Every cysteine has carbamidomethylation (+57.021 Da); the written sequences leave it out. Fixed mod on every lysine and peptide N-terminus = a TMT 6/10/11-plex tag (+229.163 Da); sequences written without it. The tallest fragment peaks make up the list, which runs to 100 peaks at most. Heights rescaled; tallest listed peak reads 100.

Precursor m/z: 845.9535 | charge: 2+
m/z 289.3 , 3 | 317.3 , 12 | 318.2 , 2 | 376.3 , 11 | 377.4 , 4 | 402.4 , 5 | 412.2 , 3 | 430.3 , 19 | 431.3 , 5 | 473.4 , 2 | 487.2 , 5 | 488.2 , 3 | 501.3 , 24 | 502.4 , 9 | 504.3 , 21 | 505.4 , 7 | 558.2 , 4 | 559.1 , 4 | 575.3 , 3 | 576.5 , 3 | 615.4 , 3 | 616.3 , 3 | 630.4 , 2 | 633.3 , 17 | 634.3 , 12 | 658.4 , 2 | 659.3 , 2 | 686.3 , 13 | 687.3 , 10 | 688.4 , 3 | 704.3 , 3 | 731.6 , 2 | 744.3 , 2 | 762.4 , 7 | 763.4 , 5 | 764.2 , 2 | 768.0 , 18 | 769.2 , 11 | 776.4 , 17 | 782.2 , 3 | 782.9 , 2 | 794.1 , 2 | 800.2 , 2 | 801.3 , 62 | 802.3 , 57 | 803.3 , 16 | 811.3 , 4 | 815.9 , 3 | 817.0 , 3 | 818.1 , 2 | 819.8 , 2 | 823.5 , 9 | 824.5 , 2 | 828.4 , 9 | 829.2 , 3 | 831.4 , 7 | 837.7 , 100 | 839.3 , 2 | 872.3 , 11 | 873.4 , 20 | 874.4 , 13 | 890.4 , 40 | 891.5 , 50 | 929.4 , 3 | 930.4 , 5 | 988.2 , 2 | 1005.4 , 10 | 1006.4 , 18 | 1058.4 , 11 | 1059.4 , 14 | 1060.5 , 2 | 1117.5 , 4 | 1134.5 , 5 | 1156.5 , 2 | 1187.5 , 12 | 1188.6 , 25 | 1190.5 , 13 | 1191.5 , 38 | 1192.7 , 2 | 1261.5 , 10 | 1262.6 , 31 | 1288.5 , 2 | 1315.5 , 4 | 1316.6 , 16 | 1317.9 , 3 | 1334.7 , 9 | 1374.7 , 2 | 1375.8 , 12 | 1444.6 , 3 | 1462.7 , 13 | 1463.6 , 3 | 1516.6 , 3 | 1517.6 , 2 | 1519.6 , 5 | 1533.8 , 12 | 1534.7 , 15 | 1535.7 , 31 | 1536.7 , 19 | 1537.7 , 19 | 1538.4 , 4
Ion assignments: 289.3 a1; 376.3 y1; 377.4 y1 isotope; 402.4 a2; 412.2 b2-H2O; 430.3 b2; 431.3 b2 isotope; 473.4 a3; 487.2 y2-NH3; 501.3 b3; 502.4 b3 isotope; 504.3 y2; 505.4 y2 isotope; 615.4 y3-H2O; 616.3 y3-NH3; 633.3 y3; 686.3 b5; 744.3 y4-H2O; 762.4 y4; 801.3 b6; 872.3 y5-H2O; 873.4 y5-NH3; 874.4 y5-NH3 isotope; 890.4 y5; 929.4 b7; 1005.4 y6; 1058.4 b8; 1187.5 b9; 1190.5 y8; 1261.5 y9; 1315.5 b10; 1374.7 y10
Plausible peptides:
  SLAGQDQEEQK [0.99]
Mods: only the fixed ones; Chemical formula: C65[13C]8H121N17[15N]2O26; Theoretical neutral mass: 1689.8939 Da; Matched intensity: 34%; Bond coverage: 9 of 10; Organism: Mus musculus; Stretches of unproven order: G4-Q5

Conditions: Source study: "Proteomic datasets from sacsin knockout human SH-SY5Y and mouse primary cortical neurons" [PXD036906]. Sample species: Mus musculus. Protein digestion was performed with trypsin. Frag. method: CID. The fragment scans are low resolution (about ±0.5 m/z).